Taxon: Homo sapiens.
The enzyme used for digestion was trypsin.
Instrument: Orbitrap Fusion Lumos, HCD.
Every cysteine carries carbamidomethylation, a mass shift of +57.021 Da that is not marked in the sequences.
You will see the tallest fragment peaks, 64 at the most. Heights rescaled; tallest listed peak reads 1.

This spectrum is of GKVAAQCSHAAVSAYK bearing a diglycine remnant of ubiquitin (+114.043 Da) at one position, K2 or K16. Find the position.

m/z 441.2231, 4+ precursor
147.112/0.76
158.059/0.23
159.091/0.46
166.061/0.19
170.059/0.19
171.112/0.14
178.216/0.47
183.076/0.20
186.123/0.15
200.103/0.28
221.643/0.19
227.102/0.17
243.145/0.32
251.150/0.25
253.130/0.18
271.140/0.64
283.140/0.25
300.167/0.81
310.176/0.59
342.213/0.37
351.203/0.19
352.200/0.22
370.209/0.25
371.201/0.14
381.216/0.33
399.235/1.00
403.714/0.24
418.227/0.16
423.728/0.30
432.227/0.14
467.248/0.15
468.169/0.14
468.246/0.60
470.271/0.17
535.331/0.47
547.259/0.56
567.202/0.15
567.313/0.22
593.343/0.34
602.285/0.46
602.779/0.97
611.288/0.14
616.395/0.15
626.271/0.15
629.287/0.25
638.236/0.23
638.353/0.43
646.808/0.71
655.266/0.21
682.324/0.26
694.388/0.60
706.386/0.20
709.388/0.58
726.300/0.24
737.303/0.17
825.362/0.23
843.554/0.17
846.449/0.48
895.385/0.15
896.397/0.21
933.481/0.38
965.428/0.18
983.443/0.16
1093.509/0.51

y1 at 147.112, b2 at 300.167 and b3 at 399.235 can be matched with the modification on K2, but not with it on K16. The location is K2: GK(+114.04)VAAQCSHAAVSAYK.

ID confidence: 99%
Fragment assignments:
147.112,y1
310.176,y2
381.216,y3
468.246,y4
567.313,y5
638.353,y6
709.388,y7
846.449,y8
423.728,y8(2+)
933.481,y9
467.248,y9(2+)
1093.509,y10
547.259,y10(2+)
611.288,y11(2+)
646.808,y12(2+)
682.324,y13(2+)
300.167,b2
399.235,b3
470.271,b4
602.285,y11-H2O(2+)
602.779,y11-NH3(2+)
283.140,b2-NH3
171.112,VA internal
200.103,AQ internal
271.140,AAQ internal
342.213,K(+114.04)V internal
370.209,VAAQ internal